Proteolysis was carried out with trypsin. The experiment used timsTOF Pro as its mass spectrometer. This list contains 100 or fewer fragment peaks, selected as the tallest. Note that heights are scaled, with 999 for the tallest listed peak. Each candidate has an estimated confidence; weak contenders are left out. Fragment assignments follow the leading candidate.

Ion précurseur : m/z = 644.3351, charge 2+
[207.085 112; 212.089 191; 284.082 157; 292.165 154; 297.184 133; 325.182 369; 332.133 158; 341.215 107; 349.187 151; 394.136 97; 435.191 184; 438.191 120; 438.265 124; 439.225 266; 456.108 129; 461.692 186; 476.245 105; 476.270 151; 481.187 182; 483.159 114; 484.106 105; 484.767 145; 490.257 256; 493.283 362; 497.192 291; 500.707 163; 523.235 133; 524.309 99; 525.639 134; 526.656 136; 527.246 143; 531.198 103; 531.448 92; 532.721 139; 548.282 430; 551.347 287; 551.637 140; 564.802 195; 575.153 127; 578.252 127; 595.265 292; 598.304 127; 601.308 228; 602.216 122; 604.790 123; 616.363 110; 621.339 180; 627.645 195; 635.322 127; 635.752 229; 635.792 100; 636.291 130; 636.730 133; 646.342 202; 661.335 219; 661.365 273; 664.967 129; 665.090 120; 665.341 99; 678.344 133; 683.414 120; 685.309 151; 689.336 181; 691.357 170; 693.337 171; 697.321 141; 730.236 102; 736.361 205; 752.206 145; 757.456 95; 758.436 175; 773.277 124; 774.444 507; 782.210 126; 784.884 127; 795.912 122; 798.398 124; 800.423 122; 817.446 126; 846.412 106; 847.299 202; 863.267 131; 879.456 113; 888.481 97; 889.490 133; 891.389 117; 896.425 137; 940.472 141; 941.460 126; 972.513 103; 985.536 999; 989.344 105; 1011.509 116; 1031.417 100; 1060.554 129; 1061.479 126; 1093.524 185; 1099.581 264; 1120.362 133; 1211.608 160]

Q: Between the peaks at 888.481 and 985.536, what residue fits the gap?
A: Gap 97.055: proline (P), residue mass 97.053.

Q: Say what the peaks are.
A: 325.182 [internal PNL], 341.215 [internal NLL], 435.191 [y3], 438.265 [internal PNLL], 439.225 [internal NPNL], 484.767 [y8-NH3 2+], 497.192 [b5-NH3], 548.282 [y4], 551.347 [internal PNLLL], 635.322 [precursor-H2O 2+], 661.365 [y5], 774.444 [y6], 888.481 [y7], 985.536 [y8], 1099.581 [y9]

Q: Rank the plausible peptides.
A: {"STNPNLLLMER": "confident, 99%"}

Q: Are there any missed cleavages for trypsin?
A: No.